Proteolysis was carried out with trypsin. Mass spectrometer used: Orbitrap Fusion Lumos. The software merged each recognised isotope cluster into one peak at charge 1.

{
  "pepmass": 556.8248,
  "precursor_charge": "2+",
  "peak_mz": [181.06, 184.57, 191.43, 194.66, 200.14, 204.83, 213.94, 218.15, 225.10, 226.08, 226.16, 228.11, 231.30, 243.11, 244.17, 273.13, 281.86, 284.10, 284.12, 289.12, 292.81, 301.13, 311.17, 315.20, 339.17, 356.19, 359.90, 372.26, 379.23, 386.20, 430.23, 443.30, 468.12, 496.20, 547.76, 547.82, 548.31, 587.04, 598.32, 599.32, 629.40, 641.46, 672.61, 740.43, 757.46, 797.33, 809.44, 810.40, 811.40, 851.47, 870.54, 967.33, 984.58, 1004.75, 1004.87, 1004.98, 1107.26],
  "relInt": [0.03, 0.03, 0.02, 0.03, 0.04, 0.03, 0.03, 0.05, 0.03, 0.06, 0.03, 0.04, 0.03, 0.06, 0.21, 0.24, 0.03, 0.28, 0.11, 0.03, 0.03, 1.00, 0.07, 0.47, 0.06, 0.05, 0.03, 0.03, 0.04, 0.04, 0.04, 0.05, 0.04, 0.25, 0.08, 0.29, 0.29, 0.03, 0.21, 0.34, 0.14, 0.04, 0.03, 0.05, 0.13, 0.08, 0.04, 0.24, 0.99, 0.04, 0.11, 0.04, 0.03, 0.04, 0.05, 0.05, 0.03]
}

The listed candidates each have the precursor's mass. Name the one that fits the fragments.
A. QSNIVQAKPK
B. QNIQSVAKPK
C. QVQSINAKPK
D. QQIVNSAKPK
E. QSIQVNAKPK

Candidate B. The number of matched b and y ions is 4 for A, 11 for B, 7 for C, 4 for D and 4 for E.

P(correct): 99%
Peaks accounted for:
  225.10 b_2-H2O
  226.08 b_2-NH3
  226.16 y_2-H2O
  243.11 b_2
  244.17 y_2
  315.20 y_6(2+)
  339.17 b_3-NH3
  356.19 b_3
  372.26 y_3
  379.23 y_7(2+)
  386.20 QSVA internal
  443.30 y_4
  547.82 p-H2O(2+)
  548.31 p-NH3(2+)
  629.40 y_6
  740.43 y_7-NH3
  757.46 y_7
  851.47 b_8-H2O
  870.54 y_8
  984.58 y_9